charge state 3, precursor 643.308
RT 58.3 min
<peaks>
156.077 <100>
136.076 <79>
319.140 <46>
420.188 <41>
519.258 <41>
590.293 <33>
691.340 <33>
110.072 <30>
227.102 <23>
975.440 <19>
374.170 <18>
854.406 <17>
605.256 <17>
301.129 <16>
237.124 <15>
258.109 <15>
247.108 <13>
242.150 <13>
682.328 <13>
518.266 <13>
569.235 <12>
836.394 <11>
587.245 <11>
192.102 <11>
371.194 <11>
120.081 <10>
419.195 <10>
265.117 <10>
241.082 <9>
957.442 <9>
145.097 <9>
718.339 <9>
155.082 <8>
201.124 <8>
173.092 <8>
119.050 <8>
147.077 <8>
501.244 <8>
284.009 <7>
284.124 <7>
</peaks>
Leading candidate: SSGPEFLQEVYTAVTYH
Estimated confidence: secure, 99%
Mods: none
Formula: C88H126N20O29
Source protein: Dedicator of cytokinesis protein 8 (DOCK8, Q8NF50)
Species: Homo sapiens
Observed mass: 1926.902 Da
Order not fixed by the main ion series: S1-F6, Q8-E9
Peak annotations: 156.077 y1; 319.140 y2; 420.188 y3; 519.258 y4; 590.293 y5; 691.340 y6; 854.406 y7; 605.256 b6; 718.339 b7; 975.440 b9; 301.129 y2-H2O; 501.244 y4-H2O; 836.394 y7-H2O; 587.245 b6-H2O; 147.077 a2; 145.097 int. TA-CO; 155.082 int. GP; 173.092 int. TA; 201.124 int. VT; 227.102 int. PE; 237.124 int. YT-CO; 242.150 int. LQ; 247.108 int. YT-H2O; 258.109 int. QE; 265.117 int. YT; 284.124 int. GPE; 371.194 int. LQE; 374.170 int. PEF; 110.072 immonium H; 120.081 immonium F; 136.076 immonium Y

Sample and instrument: The material is from Homo sapiens. Fragmented by HCD.